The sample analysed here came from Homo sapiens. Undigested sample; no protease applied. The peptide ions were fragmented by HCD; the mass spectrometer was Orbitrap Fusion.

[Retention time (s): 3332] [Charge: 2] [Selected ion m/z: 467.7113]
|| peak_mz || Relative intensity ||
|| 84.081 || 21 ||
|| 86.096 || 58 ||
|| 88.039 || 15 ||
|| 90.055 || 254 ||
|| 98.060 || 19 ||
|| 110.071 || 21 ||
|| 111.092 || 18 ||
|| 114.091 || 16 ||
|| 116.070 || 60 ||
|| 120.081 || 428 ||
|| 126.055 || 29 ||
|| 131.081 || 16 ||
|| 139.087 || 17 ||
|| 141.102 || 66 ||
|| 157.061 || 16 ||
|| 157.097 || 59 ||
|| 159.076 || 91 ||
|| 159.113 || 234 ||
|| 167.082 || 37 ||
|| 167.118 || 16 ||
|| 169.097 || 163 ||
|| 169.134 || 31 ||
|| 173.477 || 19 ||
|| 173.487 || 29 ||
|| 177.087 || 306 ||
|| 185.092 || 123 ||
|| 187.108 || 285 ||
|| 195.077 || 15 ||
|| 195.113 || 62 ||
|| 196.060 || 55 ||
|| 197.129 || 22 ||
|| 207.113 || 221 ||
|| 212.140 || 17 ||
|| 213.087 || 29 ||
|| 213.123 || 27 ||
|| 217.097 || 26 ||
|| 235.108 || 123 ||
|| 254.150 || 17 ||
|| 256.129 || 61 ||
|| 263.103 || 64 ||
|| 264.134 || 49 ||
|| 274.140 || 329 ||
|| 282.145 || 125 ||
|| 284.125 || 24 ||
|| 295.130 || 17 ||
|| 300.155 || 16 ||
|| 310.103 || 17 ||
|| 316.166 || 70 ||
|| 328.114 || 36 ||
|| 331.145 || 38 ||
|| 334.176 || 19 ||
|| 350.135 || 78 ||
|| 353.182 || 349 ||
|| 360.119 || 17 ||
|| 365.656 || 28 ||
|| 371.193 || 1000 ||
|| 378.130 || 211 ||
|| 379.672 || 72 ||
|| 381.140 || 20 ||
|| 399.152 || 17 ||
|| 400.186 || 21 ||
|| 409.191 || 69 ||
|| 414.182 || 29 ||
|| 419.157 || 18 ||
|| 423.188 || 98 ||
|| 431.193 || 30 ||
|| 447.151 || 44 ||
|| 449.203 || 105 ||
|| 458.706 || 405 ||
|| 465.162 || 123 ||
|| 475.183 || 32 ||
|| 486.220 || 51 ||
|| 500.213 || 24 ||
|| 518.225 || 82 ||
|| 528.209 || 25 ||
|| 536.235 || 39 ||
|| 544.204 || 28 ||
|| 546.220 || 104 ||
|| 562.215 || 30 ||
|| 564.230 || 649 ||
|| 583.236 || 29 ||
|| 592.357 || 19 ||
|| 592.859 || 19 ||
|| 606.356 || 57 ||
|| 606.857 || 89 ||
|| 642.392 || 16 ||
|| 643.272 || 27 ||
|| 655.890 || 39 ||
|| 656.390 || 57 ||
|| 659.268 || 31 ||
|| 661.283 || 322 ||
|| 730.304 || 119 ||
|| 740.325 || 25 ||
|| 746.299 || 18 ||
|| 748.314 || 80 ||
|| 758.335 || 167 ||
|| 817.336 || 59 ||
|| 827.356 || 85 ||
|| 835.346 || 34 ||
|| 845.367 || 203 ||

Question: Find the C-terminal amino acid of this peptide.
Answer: Alanine, written A.

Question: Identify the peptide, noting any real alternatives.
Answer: VSFDDPPSA, 0.99

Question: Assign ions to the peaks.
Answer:
  371.193 y4
  564.230 b5
  120.081 immonium F
  458.706 parent-H2O++
  353.182 y4-H2O
  274.140 y3
  661.283 b6
  177.087 y2
  187.108 b2
  90.055 y1
  159.113 a2
  207.113 SF-CO internal
  378.130 FDD internal
  845.367 b8
  758.335 b7
  169.097 b2-H2O
  282.145 PPS internal
  465.162 SFDD internal
  235.108 SF internal
  185.092 PS internal
  730.304 y7-H2O
  449.203 b4
  546.220 b5-H2O
  159.076 y2-H2O
  827.356 b8-H2O
  748.314 y7
  350.135 SFD internal
  316.166 b3-H2O
  263.103 FD internal
  195.113 PP internal
  256.129 y3-H2O
  157.097 PS-CO internal
  817.336 y8-H2O
  486.220 y5
  264.134 PPS-H2O internal
  536.235 a5
  167.082 PS-H2O internal
  328.114 DDP internal
  835.346 y8
  475.183 FDDP internal
  431.193 b4-H2O
  583.236 y6-H2O
  213.087 DP internal
  643.272 b6-H2O
  217.097 SF-H2O internal
  740.325 b7-H2O
  334.176 b3
  167.118 PP-CO internal
  88.039 immonium D

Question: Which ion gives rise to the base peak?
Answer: m/z 371.193 corresponds to y4, i.e. the last 4 residues (PPSA), charge 1+.